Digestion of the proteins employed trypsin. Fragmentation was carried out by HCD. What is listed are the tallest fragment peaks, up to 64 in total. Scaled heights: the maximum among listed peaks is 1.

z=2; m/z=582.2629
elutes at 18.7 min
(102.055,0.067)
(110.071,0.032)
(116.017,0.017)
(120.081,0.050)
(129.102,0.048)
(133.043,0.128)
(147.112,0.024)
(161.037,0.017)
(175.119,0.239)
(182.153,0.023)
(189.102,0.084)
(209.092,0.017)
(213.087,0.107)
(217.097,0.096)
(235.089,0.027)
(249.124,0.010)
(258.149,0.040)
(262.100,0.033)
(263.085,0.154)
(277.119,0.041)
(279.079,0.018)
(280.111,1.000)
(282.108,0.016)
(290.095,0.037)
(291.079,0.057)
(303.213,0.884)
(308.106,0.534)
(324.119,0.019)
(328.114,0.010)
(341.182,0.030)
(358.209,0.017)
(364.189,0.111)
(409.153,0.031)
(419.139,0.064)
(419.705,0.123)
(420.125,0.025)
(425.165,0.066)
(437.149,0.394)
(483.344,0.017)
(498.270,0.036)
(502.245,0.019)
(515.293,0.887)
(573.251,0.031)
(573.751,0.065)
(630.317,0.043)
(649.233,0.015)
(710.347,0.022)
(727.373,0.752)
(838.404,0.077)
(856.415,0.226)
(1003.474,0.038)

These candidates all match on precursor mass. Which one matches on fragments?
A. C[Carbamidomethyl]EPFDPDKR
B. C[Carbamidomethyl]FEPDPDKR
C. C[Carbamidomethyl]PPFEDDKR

The answer is B.

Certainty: 99%
Peak assignments:
ion	m/z
immonium E	102.055
immonium F	120.081
a_1	133.043
y_1	175.119
int(PD)	213.087
int(FE-CO)	249.124
y_4²⁺	258.149
int(FE)	277.119
a_2	280.111
b_2-H2O	290.095
y_2	303.213
b_2	308.106
int(DPD)	328.114
int(PDK)	341.182
y_6²⁺	364.189
a_3	409.153
b_3-H2O	419.139
y_7-H2O²⁺	419.705
int(PDPD)	425.165
b_3	437.149
y_4-NH3	498.270
y_8²⁺	502.245
y_4	515.293
parent-H2O²⁺	573.251
parent-NH3²⁺	573.751
y_5	630.317
b_5	649.233
y_6-NH3	710.347
y_6	727.373
y_7-H2O	838.404
y_7	856.415
y_8	1003.474